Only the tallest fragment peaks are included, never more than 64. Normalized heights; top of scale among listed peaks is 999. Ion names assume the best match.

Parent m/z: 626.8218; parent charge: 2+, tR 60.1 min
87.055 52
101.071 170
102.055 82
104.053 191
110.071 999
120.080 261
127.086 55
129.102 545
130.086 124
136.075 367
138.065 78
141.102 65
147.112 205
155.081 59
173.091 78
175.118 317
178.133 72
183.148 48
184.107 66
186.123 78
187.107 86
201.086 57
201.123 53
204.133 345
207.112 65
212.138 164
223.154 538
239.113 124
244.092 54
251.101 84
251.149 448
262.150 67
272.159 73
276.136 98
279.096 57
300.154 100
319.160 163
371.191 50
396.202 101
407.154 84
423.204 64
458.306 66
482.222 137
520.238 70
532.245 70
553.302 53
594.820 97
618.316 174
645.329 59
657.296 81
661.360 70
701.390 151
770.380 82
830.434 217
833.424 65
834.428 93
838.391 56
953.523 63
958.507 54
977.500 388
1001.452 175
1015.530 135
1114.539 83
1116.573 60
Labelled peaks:
* 175.118 = y1 +R
* 458.306 = y4 +LAV
* 701.390 = y6 +NE
* 830.434 = y7 +E
* 977.500 = y8 +F
* 553.302 = y9++ +K
* 276.136 = b2 +M(+15.99)K
* 423.204 = b3 +F
* 212.138 = b2-CH4SO
* 594.820 = prec-CH4SO++
* 87.055 = imm. N
* 102.055 = imm. E
* 104.053 = imm. M
* 120.080 = imm. F
Possible sequences:
1) M(+15.99)KFENELAVR, very strong
Formula: C54H89N15O17S
Calculated monoisotopic mass: 1251.6282 Da
Precursor error: +0.7 ppm
Share of listed intensity explained: 24%
Cleavages seen: 6 of 9
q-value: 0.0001
From protein: Keratin 97 (LOC115578798, A0A671TRP5)
Position in protein: 154-163
Taxon: Sparus aurata
Stretches of unproven order: N5-E6, L7-V9

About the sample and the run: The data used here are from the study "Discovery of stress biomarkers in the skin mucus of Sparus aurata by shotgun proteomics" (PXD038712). The sample comes from Sparus aurata. Protein digestion was performed with trypsin. The data come from Q Exactive.